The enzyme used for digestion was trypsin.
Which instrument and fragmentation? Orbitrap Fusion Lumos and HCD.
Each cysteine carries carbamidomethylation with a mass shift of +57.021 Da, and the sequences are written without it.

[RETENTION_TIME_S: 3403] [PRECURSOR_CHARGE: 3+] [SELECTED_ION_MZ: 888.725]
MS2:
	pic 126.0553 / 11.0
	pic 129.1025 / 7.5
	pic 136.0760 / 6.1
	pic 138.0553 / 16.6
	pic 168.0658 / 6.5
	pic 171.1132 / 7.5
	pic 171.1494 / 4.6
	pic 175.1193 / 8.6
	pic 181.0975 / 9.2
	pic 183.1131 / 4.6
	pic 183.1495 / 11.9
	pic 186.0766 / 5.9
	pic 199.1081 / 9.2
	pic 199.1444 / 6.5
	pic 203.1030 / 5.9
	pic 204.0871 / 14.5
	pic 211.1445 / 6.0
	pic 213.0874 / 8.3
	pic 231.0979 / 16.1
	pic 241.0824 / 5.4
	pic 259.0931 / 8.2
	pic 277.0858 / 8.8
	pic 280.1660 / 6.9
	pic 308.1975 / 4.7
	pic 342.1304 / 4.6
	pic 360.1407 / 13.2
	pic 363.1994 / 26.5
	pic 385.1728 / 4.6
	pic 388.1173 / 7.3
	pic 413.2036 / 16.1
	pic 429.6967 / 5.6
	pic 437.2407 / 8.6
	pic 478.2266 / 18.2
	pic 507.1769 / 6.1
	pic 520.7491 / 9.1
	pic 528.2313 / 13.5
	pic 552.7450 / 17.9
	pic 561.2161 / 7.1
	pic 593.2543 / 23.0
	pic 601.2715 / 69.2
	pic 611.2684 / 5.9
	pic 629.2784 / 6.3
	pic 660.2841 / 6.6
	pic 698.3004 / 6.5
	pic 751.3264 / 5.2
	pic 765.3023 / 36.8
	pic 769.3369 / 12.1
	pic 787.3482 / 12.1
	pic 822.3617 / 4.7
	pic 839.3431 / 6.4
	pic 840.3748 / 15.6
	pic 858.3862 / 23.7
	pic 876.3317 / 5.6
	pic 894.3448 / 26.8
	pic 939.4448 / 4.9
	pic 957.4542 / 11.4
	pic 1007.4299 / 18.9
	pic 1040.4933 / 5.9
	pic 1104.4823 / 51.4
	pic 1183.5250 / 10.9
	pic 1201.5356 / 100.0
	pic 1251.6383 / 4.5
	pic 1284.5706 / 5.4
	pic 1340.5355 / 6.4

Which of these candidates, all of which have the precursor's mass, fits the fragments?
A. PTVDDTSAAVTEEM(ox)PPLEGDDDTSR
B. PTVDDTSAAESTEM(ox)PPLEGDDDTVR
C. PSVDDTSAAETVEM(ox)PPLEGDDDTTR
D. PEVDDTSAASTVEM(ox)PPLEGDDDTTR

A, PTVDDTSAAVTEEM(ox)PPLEGDDDTSR. Matched ions (b and y): 18 for A, 7 for B, 1 for C and 1 for D.

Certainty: secure
Peak assignments:
- a2+, 171.1132
- y1+, 175.1193
- b2-H2O+, 181.0975
- int. PL-CO, 183.1495
- b2+, 199.1081
- int. TE-CO, 203.1030
- int. PL, 211.1445
- int. TE-H2O, 213.0874
- int. TE, 231.0979
- int. EE-H2O, 241.0824
- int. EE, 259.0931
- int. EM(ox), 277.0858
- b3-H2O+, 280.1660
- int. PPL, 308.1975
- int. TEE-H2O, 342.1304
- int. TEE, 360.1407
- y3+, 363.1994
- b4+, 413.2036
- int. PPLE, 437.2407
- y4+, 478.2266
- int. TEEM(ox), 507.1769
- b5+, 528.2313
- y10++, 552.7450
- y5+, 593.2543
- y11++, 601.2715
- b6-H2O+, 611.2684
- b6+, 629.2784
- b7-H2O+, 698.3004
- y7+, 765.3023
- b8-H2O+, 769.3369
- b8+, 787.3482
- b9-H2O+, 840.3748
- b9+, 858.3862
- y8-H2O+, 876.3317
- y8+, 894.3448
- b10-H2O+, 939.4448
- b10+, 957.4542
- y9+, 1007.4299
- b11-H2O+, 1040.4933
- y10+, 1104.4823
- y11-H2O+, 1183.5250
- y11+, 1201.5356
- y12-CH4SO+, 1284.5706